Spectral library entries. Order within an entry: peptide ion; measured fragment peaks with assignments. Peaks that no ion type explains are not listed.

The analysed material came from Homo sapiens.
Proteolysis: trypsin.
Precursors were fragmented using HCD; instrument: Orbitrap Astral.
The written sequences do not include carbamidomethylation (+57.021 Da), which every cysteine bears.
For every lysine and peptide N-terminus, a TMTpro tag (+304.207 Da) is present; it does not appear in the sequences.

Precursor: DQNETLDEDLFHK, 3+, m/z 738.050
110.070,100 <imm H>
120.082,57 <imm F>
294.695,42 <y_2^2+>
305.216,40 <tag ion>
420.238,29 <b_1>
451.324,74 <y_1>
548.301,35 <b_2>
588.381,77 <y_2>
717.437,17 <y_3-H2O>
732.040,23 <precursor-H2O^3+>
791.389,26 <b_4>
892.429,27 <b_5>
1005.513,66 <b_6>
1364.631,52 <b_9>
Certainty: 99%

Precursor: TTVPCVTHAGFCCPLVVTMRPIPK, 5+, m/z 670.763
110.071,19 <imm H>
120.081,7 <imm F>
183.149,36 <internal-PL-CO>
211.144,11 <internal-PL>
258.091,6 <internal-PC>
274.689,9 <y_2^2+>
406.261,8 <b_1>
451.321,7 <y_1>
489.300,12 <b_2-H2O>
507.311,40 <b_2>
523.328,6 <y_6^2+>
548.372,25 <y_2>
573.849,21 <y_7^2+>
578.387,9 <a_3>
588.365,11 <b_3-H2O>
600.823,8 <b_8^2+>
601.326,8 <b_8^2+ iso1>
606.379,55 <b_3>
623.388,100 <y_8^2+>
636.336,19 <b_9^2+>
664.851,23 <b_10^2+>
672.919,71 <y_9^2+>
729.460,17 <y_10^2+>
738.381,26 <b_11^2+>
777.985,37 <y_11^2+>
818.398,33 <b_12^2+>
863.462,8 <b_5>
898.419,14 <b_13^2+>
1003.476,7 <b_15^2+>
1063.583,9 <b_7>
Certainty: 99%

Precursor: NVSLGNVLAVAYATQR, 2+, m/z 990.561
112.087,14 <imm R-NH3>
175.118,28 <y_1>
286.148,22 <y_2-NH3>
305.213,15 <tag ion>
334.176,12 <internal-VAY>
391.261,13 <a_1>
419.257,100 <b_1>
458.237,26 <y_4-NH3>
475.260,24 <y_4>
490.333,24 <a_2>
518.318,20 <b_2>
587.356,20 <b_3-H2O>
605.354,56 <b_3>
638.317,13 <y_5>
692.332,27 <y_6-NH3>
709.366,12 <y_6>
808.438,13 <y_7>
992.548,61 <y_9>
1073.601,19 <y_10-H2O>
1155.672,25 <b_9-NH3>
1172.689,21 <b_9>
1262.704,32 <y_12>
1375.763,22 <y_13>
1444.788,12 <y_14-H2O>
1561.873,22 <y_15>
Certainty: 99%

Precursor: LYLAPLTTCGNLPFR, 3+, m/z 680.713
183.148,26 <internal-PL-CO>
211.142,17 <internal-PL>
262.084,16 <internal-TC>
312.190,19 <internal-PLT>
402.212,34 <y_3-NH3>
418.297,32 <b_1>
419.240,21 <y_3>
553.365,10 <a_2>
581.362,100 <b_2>
666.452,13 <a_3>
675.037,10 <precursor-NH3^3+>
676.431,15 <b_3-H2O>
694.450,52 <b_3>
703.385,21 <y_6>
765.484,55 <b_4>
863.425,49 <y_7>
975.617,17 <b_6>
1048.496,9 <y_9-NH3>
1065.509,35 <y_9>
1257.639,13 <y_11-H2O>
1275.655,21 <y_11>
Certainty: 99%

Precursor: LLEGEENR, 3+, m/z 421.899
112.086,6 <imm R-NH3>
158.092,4 <y_1-NH3>
159.076,7 <internal-EG-CO>
169.061,9 <internal-EG-H2O>
175.119,15 <y_1>
187.071,8 <internal-EG>
215.138,2 <internal-LE-CO>
243.134,2 <internal-LE>
272.134,9 <y_2-NH3>
289.161,25 <y_2>
302.635,2 <y_5^2+>
305.213,18 <tag ion>
390.304,28 <a_1>
400.194,8 <y_3-H2O>
401.177,4 <y_3-NH3>
418.204,28 <y_3>
418.298,100 <b_1>
503.389,4 <a_2>
529.235,4 <y_4-H2O>
531.383,60 <b_2>
547.245,11 <y_4>
586.259,3 <y_5-H2O>
587.241,4 <y_5-NH3>
604.268,65 <y_5>
632.428,2 <a_3>
660.425,24 <b_3>
715.302,13 <y_6-H2O>
716.289,2 <y_6-NH3>
717.448,6 <b_4>
733.309,23 <y_6>
Certainty: 99%

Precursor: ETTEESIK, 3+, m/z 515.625
231.098,5 <internal-TE>
241.081,6 <internal-EE-H2O>
259.091,4 <internal-EE>
305.213,8 <tag ion>
406.265,6 <a_1>
434.255,28 <b_1>
451.319,100 <y_1>
517.290,3 <b_2-H2O>
535.306,12 <b_2>
564.403,11 <y_2>
608.362,5 <a_3>
618.342,13 <b_3-H2O>
636.350,22 <b_3>
651.439,10 <y_3>
737.396,12 <a_4>
765.392,38 <b_4>
894.435,15 <b_5>
963.458,28 <b_6-H2O>
981.464,12 <b_6>
Certainty: 99%